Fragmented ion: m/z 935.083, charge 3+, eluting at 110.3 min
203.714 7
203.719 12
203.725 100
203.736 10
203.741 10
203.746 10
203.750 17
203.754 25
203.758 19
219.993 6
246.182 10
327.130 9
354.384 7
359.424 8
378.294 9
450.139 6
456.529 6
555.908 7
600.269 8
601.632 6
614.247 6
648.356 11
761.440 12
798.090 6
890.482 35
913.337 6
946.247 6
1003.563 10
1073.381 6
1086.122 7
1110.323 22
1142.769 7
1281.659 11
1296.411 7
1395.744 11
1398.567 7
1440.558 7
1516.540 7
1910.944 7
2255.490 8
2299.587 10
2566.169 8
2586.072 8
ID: SGAC(+57.02)C(+57.02)SPDC(+57.02)DWLLDYLEIDSTVVK
Probability: 0.90
Mods: carbamidomethylation on C4, carbamidomethylation on C5 and carbamidomethylation on C9
Chemical formula: C119H183N29O43S3
Monoisotopic mass: 2802.2187 Da
Cleavages seen: 8 of 23
Labelled peaks: 246.182 y2, 648.356 y6, 761.440 y7, 890.482 y8, 1003.563 y9, 1110.323 b10, 1281.659 y11, 1296.411 b11

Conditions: The protease here was trypsin. Instrument = Q Exactive.